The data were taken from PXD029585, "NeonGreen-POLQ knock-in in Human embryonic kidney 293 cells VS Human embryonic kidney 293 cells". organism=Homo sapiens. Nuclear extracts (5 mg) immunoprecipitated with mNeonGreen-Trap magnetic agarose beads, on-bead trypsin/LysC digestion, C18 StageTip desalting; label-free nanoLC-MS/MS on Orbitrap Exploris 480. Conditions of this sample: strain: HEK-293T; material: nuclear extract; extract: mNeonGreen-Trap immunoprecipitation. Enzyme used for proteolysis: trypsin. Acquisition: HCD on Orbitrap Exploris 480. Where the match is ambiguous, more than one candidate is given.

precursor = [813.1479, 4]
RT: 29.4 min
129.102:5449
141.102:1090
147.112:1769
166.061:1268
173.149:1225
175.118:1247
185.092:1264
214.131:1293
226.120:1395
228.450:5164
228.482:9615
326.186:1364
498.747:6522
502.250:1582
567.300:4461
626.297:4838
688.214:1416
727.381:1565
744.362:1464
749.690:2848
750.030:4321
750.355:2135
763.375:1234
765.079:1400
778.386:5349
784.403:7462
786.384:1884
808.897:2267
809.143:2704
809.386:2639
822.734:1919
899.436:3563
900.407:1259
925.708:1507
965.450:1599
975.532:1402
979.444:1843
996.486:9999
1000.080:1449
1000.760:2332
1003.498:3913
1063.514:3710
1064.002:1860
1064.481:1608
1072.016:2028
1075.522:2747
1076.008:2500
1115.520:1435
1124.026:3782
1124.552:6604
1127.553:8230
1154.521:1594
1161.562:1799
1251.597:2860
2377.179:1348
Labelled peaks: y1 (175.12); y8 (727.38); y9 (784.40); y10 (899.44); y11 (996.49); y11^2+ (498.75); y22^2+ (1075.52); y23^2+ (1124.03); y23^3+ (749.69); b2 (214.13); b6 (567.30); b9 (778.39); b11 (1003.50); b11^2+ (502.25); b20^2+ (979.44); b22^2+ (1063.51); b23^2+ (1127.55); b25^3+ (822.73); y23-17^2+ (1115.52); precursor-17^4+ (808.90); internal QP (226.12); y23^3+ M+1 (750.03); precursor-17^4+ M+1 (809.14)
Likeliest peptide: GRQPGAPGGPQPPGSDRNQCPAKPDGGGAPNGVR
Certainty: 90%
Modifications: none | Molecular formula: C133H213N49O45S | Bonds covered: 12 of 33 | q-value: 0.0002 | Measured neutral mass: 3248.562 Da